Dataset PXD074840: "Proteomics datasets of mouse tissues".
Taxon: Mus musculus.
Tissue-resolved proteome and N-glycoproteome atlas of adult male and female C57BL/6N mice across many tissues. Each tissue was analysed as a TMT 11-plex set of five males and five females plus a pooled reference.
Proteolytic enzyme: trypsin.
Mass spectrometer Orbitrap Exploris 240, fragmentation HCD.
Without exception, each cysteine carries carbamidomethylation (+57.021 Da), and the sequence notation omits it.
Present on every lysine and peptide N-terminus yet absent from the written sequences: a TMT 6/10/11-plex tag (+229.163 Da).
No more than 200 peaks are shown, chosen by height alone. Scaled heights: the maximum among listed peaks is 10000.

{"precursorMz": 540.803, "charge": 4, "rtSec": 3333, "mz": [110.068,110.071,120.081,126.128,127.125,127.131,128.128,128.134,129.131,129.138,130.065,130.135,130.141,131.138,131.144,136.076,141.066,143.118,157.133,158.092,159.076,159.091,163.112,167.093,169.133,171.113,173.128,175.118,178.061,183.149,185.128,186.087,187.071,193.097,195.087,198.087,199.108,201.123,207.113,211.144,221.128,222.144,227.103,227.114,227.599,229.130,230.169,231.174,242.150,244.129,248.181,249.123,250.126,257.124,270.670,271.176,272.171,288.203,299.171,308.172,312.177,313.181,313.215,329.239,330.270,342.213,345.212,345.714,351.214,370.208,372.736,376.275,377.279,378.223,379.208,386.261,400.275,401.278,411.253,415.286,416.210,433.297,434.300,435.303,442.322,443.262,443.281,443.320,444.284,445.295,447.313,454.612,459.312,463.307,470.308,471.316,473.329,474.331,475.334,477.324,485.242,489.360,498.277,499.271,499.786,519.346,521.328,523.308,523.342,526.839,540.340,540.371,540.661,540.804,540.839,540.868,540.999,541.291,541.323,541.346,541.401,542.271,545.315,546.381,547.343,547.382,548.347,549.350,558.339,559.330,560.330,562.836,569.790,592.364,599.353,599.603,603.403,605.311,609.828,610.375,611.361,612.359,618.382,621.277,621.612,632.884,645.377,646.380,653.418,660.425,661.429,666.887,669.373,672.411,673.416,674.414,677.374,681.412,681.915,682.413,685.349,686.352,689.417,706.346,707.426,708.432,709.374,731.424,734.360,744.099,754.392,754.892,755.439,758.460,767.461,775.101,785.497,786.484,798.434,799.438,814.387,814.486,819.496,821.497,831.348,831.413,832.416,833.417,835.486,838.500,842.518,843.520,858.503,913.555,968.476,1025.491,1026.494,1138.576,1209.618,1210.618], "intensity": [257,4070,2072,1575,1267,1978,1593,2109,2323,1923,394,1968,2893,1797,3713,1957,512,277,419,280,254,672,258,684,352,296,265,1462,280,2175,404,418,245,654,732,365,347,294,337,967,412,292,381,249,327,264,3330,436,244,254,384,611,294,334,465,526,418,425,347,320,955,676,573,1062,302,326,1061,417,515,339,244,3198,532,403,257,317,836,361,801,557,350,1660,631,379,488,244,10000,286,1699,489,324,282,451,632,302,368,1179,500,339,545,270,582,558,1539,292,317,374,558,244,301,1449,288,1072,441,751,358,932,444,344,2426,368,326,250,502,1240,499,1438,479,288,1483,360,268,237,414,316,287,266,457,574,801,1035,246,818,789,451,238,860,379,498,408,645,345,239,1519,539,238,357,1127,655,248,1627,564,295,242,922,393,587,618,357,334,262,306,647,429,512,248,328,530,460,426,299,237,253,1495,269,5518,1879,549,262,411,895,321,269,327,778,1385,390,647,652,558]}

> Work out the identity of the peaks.
mz,ion
110.07,H immonium
126.13,reporter
127.13,reporter
127.13,reporter
128.13,reporter
128.13,reporter
129.13,reporter
129.14,reporter
130.14,reporter
130.14,reporter
131.14,reporter
131.14,reporter
158.09,y1-NH3
175.12,y1
186.09,GGA internal
229.13,y2-NH3
230.17,cleaved tag
231.17,cleaved tag iso1
242.15,GAI internal
299.17,LGGA internal
308.17,LGH internal
329.24,b1
379.21,ALGH internal
415.29,a2
416.21,y8++
443.28,b2
444.28,b2 iso1
523.31,b3-NH3
540.80,precursor++++
569.79,y11++
605.31,y12++
621.28,y6
653.42,b4
734.36,y7
754.39,y16++
754.89,y16++ iso1
767.46,b6
814.39,y8-NH3
831.41,y8
832.42,y8 iso1
833.42,y8 iso2
838.50,b7
968.48,y9
1025.49,y10
1026.49,y10 iso1
1138.58,y11
1209.62,y12
1210.62,y12 iso1

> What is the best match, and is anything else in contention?
VNPLGGAIALGHPLGCTGAR
P(correct): 99%
Close rivals: none